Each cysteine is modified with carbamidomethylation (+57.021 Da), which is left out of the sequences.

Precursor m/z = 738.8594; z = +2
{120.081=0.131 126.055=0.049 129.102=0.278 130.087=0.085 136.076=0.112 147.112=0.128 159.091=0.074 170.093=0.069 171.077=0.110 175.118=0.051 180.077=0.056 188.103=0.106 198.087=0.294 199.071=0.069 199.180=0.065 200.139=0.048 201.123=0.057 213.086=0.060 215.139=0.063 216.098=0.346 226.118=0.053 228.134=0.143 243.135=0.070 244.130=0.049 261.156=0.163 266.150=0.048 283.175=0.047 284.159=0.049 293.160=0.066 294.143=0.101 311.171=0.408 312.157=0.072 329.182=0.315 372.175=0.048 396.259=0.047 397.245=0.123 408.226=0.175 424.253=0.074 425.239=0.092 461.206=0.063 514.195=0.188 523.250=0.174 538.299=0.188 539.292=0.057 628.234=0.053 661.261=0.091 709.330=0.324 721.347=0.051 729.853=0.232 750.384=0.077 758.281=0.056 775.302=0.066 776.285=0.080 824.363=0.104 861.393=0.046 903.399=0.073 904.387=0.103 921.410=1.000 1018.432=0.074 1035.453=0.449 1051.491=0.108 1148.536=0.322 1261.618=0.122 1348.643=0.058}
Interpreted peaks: 147.11 = y_1 +K, 261.16 = y_2 +N, 408.23 = y_3 +F, 523.25 = y_4 +D, 709.33 = y_5 +W, 824.36 = y_6 +D, 921.41 = y_7 +P, 461.21 = y_7^2+, 1035.45 = y_8 +N, 1148.54 = y_9 +I, 1261.62 = y_10 +I, 1348.64 = y_11 +S, 216.10 = b_2 +QS, 329.18 = b_3 +I, 129.10 = y_1-18, 130.09 = y_1-17, 244.13 = y_2-17, 903.40 = y_7-18, 904.39 = y_7-17, 1018.43 = y_8-17, 198.09 = b_2-18, 199.07 = b_2-17, 311.17 = b_3-18, 312.16 = b_3-17, 424.25 = b_4-18, 425.24 = b_4-17, 538.30 = b_5-18, 750.38 = b_7-18, 1051.49 = b_9-18, 188.10 = a_2, 729.85 = p-18^2+, 200.14 = int IN-28, 201.12 = int SI, 213.09 = int PD, 228.13 = int IN, 514.20 = int PDWD, 661.26 = int PDWDF, 775.30 = int PDWDFN, 120.08 = immonium F, 159.09 = immonium W
Rank 1: QSIINPDWDFNK
Confidence: very strong
Modifications: none | Chemical formula: C67H97N17O21 | Bond coverage: 11 of 11 | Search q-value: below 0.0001 | Precursor neutral mass: 1475.704 Da

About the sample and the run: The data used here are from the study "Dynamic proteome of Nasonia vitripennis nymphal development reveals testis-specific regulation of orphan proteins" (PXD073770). Sample source (organism): Nasonia vitripennis. Protease: trypsin. The experiment used Q Exactive HF as its mass spectrometer.